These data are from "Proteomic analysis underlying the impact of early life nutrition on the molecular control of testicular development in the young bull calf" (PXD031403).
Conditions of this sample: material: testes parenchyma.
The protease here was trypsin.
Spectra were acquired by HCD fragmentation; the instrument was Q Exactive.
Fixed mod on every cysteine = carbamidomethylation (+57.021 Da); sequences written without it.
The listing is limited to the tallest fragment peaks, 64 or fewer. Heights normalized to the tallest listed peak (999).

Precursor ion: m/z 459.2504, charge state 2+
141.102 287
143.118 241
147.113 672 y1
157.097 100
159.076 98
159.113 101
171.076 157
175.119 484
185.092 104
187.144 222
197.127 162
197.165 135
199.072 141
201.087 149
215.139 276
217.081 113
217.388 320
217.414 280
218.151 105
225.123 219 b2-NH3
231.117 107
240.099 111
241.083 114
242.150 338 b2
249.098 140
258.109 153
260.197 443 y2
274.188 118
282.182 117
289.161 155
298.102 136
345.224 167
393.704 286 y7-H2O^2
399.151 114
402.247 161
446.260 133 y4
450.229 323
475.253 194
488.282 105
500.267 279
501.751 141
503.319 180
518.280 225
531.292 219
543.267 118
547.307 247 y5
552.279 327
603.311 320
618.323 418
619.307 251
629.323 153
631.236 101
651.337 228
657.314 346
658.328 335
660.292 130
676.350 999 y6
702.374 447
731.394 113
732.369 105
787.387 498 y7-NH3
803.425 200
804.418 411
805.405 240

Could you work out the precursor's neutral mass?
916.486 Da [(m/z − 1.00728) × 2].

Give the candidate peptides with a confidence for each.
IQETGEIK
ID confidence: 0.99
Looks chimeric with: LTVQEGAAK (2+, m/z 458.76): b2 215.139, y2 218.151, y5 475.253, y6 603.311, y7 702.374, y8 803.425